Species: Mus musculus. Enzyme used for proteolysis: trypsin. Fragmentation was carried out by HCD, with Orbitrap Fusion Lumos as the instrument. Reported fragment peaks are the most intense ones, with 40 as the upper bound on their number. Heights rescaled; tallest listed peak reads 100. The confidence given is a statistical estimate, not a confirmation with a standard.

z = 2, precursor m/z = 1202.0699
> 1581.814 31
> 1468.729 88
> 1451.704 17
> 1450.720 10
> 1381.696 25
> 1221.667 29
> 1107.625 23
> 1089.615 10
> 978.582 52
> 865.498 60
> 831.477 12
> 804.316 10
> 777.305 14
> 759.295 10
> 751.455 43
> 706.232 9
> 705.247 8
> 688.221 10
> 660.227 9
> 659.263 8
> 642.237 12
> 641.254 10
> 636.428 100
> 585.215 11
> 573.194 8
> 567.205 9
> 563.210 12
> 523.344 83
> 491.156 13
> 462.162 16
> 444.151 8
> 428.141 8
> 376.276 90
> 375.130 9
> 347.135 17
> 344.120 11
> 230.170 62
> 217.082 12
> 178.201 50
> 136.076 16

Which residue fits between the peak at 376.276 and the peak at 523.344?
Taking the difference yields 147.068, in agreement with phenylalanine (F), residue mass 147.068.

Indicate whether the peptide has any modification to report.
Yes (carbamidomethylation on C11 and a TMT 6/10/11-plex tag on K19).

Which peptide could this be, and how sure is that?
VDTDGNGYISC(cam)NELNDLFK(tmt) - firm, 99%

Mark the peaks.
Y immonium at 136.076, internal DT at 217.082, cleaved tag at 230.170, internal DGNG at 344.120, y1 at 376.276, internal SC(cam)NE at 491.156, y2 at 523.344, b6-NH3 at 585.215, y3 at 636.428, b7-H2O at 641.254, b7-NH3 at 642.237, b7 at 659.263, y4 at 751.455, b8-H2O at 804.316, y5 at 865.498, y6 at 978.582, y7-H2O at 1089.615, y7 at 1107.625, y8 at 1221.667, y9 at 1381.696, y10-H2O at 1450.720, y10-NH3 at 1451.704, y10 at 1468.729, y11 at 1581.814